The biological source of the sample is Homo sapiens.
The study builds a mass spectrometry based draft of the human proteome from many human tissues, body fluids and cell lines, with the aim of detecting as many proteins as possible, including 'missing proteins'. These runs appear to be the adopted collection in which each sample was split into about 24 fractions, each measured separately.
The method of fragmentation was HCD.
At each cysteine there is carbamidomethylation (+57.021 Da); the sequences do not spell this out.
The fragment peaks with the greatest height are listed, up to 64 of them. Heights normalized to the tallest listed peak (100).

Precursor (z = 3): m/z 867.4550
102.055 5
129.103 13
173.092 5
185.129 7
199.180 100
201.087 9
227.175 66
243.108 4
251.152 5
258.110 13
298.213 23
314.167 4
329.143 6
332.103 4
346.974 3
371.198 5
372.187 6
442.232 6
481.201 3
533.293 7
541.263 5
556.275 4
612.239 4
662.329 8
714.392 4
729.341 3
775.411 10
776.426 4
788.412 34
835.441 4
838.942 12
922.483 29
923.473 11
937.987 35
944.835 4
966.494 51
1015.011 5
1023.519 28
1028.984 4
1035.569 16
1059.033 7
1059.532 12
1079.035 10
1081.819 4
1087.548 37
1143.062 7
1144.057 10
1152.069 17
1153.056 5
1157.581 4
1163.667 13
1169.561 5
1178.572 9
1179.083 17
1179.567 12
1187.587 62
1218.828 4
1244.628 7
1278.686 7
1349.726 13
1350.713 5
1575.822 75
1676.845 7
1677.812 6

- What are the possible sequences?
  #1 IIAEGANGPTTPEADKIFLERNIM, probability 0.90

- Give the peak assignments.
  102.055 -> imm(E), 173.092 -> int. AE-CO, 185.129 -> int. IA, 199.180 -> a2, 201.087 -> int. AE, 227.175 -> b2, 243.108 -> int. GAN, 258.110 -> int. AEG, 298.213 -> b3, 329.143 -> int. AEGA, 533.293 -> y4, 541.263 -> int. PEADK, 662.329 -> y5, 775.411 -> y6, 788.412 -> y13^2, 838.942 -> y14^2, 922.483 -> y7, 937.987 -> y16^2, 966.494 -> y17^2, 1015.011 -> y18-NH3^2, 1023.519 -> y18^2, 1035.569 -> y8, 1059.033 -> y19^2, 1059.532 -> y19^2 13C, 1079.035 -> y20-NH3^2, 1087.548 -> y20^2, 1143.062 -> y21-H2O^2, 1152.069 -> y21^2, 1163.667 -> y9, 1178.572 -> y22-H2O^2, 1179.083 -> y22-NH3^2, 1187.587 -> y22^2, 1278.686 -> y10, 1349.726 -> y11, 1575.822 -> y13